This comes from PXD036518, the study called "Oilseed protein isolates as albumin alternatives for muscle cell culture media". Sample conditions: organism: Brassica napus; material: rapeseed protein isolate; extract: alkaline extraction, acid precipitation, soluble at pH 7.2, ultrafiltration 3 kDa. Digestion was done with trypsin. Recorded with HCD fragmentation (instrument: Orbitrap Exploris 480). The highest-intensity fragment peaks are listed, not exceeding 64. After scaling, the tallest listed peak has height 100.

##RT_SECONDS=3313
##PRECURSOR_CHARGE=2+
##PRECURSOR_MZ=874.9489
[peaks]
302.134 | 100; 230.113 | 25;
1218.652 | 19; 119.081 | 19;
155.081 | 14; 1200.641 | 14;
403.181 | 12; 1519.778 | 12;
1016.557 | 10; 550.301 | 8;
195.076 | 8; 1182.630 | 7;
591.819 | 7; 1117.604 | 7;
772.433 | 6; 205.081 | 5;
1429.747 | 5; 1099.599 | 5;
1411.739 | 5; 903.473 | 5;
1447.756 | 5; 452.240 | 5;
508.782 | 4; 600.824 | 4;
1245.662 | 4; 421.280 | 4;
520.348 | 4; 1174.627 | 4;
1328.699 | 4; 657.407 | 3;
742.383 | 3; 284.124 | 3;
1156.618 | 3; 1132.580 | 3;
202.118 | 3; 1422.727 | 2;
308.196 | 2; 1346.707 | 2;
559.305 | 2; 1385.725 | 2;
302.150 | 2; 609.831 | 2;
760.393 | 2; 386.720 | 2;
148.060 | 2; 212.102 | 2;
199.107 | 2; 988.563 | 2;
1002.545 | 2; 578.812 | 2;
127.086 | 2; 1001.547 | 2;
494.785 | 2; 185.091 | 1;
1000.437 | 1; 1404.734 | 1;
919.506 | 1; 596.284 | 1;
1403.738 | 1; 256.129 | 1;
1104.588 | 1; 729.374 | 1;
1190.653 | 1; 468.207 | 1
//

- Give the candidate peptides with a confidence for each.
  TQPPLIVHDMLTTPGE
Probability: 99%

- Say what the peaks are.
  [(127.086, "internal PG-CO"), (148.060, "y1"), (155.081, "internal PG"), (199.107, "internal TP"), (202.118, "a2"), (205.081, "y2"), (212.102, "b2-H2O"), (230.113, "b2"), (256.129, "internal TPG"), (284.124, "y3-H2O"), (302.134, "y3"), (308.196, "internal PPL"), (403.181, "y4"), (421.280, "internal PPLI"), (520.348, "internal PPLIV"), (657.407, "internal PPLIVH"), (760.393, "y14^2"), (1000.437, "y9"), (1001.547, "b9"), (1002.545, "b9 isotope"), (1104.588, "a10"), (1132.580, "b10"), (1245.662, "b11"), (1328.699, "b12-H2O"), (1346.707, "b12"), (1422.727, "y13"), (1429.747, "b13-H2O"), (1447.756, "b13"), (1519.778, "y14")]

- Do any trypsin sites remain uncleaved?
  Missed sites: 0.